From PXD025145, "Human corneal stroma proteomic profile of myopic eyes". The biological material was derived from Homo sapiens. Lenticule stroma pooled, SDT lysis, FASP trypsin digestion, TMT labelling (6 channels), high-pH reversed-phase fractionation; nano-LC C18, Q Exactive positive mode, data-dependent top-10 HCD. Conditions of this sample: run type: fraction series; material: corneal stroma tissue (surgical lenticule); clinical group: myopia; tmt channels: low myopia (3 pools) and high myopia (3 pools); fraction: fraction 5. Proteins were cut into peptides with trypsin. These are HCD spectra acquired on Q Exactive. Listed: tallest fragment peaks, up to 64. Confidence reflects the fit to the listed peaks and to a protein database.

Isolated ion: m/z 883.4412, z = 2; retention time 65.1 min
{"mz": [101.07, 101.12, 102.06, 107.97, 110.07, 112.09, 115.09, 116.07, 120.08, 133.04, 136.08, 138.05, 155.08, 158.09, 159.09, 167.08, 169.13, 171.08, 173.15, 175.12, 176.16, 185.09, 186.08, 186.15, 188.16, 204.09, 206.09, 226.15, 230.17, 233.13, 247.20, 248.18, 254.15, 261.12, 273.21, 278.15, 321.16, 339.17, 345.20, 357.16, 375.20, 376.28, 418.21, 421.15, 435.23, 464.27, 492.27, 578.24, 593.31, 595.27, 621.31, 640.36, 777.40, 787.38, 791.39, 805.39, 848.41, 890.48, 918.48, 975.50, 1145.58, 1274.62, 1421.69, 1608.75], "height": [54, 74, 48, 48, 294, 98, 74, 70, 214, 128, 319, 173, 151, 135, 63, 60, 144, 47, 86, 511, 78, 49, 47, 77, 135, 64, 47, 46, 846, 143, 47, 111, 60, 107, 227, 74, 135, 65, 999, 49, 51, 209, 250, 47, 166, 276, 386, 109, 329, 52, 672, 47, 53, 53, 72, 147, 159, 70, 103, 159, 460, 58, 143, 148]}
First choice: [TMT6plex]-DFEPSLGPVC[Carbamidomethyl]P[Oxidation]FR, 70%; else something unlisted, 30%
Ions assigned:
- y1, 175.12
- y3, 435.23
- y4, 595.27
- y6, 791.39
- y7, 848.41
- y10, 1145.58
- y11, 1274.62
- y12, 1421.69
- b1, 345.20
- b2, 492.27
- b3, 621.31
- b5, 805.39
- b6, 918.48
- b7, 975.50
- y1-NH3, 158.09
- y3-NH3, 418.21
- y4-NH3, 578.24
- b5-H2O, 787.38
- a2, 464.27
- a3, 593.31
- a5, 777.40
- a6, 890.48
- internal GP, 155.08
- internal PS-H2O, 167.08
- internal PS, 185.09
- internal P[Oxidation]F-CO, 233.13
- internal GPV, 254.15
- internal P[Oxidation]F, 261.12
- internal PVC[Carbamidomethyl], 357.16
- internal C[Carbamidomethyl]P[Oxidation]F, 421.15
- E immonium, 102.06
- R-NH3 immonium, 112.09
- F immonium, 120.08
- C(cam) immonium, 133.04
- intact tag, 230.17